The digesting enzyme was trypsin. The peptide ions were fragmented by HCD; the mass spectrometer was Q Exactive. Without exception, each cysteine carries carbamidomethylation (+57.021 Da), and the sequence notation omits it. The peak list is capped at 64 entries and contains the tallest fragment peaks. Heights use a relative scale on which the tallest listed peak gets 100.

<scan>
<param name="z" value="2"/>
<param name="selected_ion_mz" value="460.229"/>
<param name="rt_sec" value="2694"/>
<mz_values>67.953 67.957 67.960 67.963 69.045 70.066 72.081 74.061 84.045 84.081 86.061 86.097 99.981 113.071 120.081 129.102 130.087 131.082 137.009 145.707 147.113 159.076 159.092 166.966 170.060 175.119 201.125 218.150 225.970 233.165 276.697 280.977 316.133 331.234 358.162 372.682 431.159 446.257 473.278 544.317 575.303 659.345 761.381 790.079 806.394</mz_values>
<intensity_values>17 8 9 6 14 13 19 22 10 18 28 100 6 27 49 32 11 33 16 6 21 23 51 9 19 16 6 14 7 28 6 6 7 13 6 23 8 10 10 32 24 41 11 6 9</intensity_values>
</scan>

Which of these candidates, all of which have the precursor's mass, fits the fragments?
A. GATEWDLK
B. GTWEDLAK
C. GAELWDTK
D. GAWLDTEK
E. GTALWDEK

Option B.

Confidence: confident
Labelled peaks:
74.061: Imm-T
84.045: Imm-E-H2O
84.081: Imm-K-NH3
86.097: Imm-L/I
129.102: y(1)-H2O
130.087: y(1)-NH3
131.082: a(2)
147.113: y(1)
159.076: b(2)
159.092: Imm-W
201.125: y(2)-NH3
218.150: y(2)
331.234: y(3)
358.162: internal-EDL
372.682: y(6)-NH3++
431.159: internal-WED
446.257: y(4)
575.303: y(5)
761.381: y(6)